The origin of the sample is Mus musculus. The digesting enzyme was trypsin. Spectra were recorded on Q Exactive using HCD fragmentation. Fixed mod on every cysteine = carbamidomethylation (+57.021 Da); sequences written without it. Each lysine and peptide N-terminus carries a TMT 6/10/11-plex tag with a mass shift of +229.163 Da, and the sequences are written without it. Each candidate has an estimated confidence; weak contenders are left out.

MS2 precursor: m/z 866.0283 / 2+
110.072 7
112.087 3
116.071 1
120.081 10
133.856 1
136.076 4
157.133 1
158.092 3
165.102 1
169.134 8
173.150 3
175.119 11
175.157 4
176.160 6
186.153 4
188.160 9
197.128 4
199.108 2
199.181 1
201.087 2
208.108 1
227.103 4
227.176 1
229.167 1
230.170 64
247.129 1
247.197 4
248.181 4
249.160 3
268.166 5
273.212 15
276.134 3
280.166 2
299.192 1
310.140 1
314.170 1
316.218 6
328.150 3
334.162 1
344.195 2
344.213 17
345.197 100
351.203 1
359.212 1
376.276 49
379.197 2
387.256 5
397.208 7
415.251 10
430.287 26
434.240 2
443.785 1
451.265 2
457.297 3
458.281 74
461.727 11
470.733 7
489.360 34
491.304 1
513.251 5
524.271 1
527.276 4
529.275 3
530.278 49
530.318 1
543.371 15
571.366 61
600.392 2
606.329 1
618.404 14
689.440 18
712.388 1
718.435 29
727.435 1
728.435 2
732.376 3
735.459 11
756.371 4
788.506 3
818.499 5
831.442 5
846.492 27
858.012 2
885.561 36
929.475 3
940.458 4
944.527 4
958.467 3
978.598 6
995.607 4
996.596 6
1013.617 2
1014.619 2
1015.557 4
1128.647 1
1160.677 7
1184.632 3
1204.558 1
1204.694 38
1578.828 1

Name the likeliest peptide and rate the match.
DLLFQPVAELK
Estimated probability: 0.99

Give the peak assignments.
b1 345.197, b2 458.281, cleaved tag 230.170, b3 571.366, y1 376.276, y6 885.561, y2 489.360, b4 718.435, b5 846.492, a2 430.287, y4 689.440, a3 543.371, y3 618.404, Imm-F 120.081, PV-CO internal 169.134, PVAE internal 397.208, y7-NH3 996.596, a5 818.499, PVA internal 268.166, PV internal 197.128, y7-H2O 995.607, y5 788.506, FQ internal 276.134, y7 iso1 1014.619, y7 1013.617, y3-H2O 600.392, AE internal 201.087, LL-CO internal 199.181, LL internal 227.176, AEL internal 314.170

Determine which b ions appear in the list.
b1, b2, b3, b4 and b5.

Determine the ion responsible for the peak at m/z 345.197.
Ion b1 is the peak at m/z 345.197: the first residue (D), charge 1+.

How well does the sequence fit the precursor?
The calculated m/z comes out at 866.0265, for an error of +2.1 ppm.

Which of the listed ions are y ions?
y1, y2, y3, y4, y5, y6 and y7.